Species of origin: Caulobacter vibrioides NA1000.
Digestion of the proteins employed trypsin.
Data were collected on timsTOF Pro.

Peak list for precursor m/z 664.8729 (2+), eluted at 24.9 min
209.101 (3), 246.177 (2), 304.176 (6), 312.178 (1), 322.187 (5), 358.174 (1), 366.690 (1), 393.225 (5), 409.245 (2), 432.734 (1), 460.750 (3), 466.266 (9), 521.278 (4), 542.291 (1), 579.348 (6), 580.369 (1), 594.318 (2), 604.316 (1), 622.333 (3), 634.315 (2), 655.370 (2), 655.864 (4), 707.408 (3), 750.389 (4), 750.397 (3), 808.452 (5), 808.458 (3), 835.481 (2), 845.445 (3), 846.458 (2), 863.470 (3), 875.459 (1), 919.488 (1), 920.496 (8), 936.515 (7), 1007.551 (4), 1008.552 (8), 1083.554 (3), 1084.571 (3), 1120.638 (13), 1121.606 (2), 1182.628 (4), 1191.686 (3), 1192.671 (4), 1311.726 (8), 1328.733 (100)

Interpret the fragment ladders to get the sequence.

Precursor m/z 664.8729, charge 2+, neutral mass 1327.731 Da.

y ladder, read from the C-terminal end, beginning with water plus a proton (19.018):
y2 246.177: +227.159 = a gap that may be K + V (this step gives no order)
y3 409.245: +163.068 = Y
y4 466.266: +57.021 = G
y5 579.348: +113.082 = L/I
y6 707.408: +128.060 = Q
y7 808.458: +101.050 = T
y8 936.515: +128.057 = Q
y9 1007.551: +71.036 = A
y10 1120.638: +113.087 = L/I
y11 1191.686: +71.048 = A
Delta (MH+ - last y): 137.05 = H

b ions, from the N-terminus, starting at a proton (1.007):
b2 209.101: +208.094 = a gap that may be A + H (this step gives no order)
b3 322.187: +113.086 = L/I
b4 393.225: +71.038 = A
b5 521.278: +128.053 = Q
b6 622.333: +101.055 = T
b7 750.389: +128.056 = Q
b8 863.470: +113.081 = L/I
b9 920.496: +57.026 = G
b10 1083.554: +163.058 = Y
b11 1182.628: +99.074 = V
The whole peptide (MH+ - H2O) lies 128.10 above the last b ion, matching K

HALAQTQLGYVK is the matched peptide, and its calculated mass is 1327.725 Da. These steps cannot tell L from I.

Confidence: very strong, 99%
Identified fragments: 209.101 b(2) | 246.177 y(2) | 304.176 b(3)-H2O | 322.187 b(3) | 358.174 internal QTQ | 366.690 b(7)-H2O^2 | 393.225 b(4) | 409.245 y(3) | 460.750 b(9)^2 | 466.266 y(4) | 521.278 b(5) | 579.348 y(5) | 604.316 b(6)-H2O | 622.333 b(6) | 655.864 parent-H2O^2 | 707.408 y(6) | 750.389 b(7) | 808.458 y(7) | 835.481 a(8) | 863.470 b(8) | 919.488 y(8)-NH3 | 920.496 b(9) | 936.515 y(8) | 1007.551 y(9) | 1083.554 b(10) | 1120.638 y(10) | 1182.628 b(11) | 1191.686 y(11) | 1328.733 parent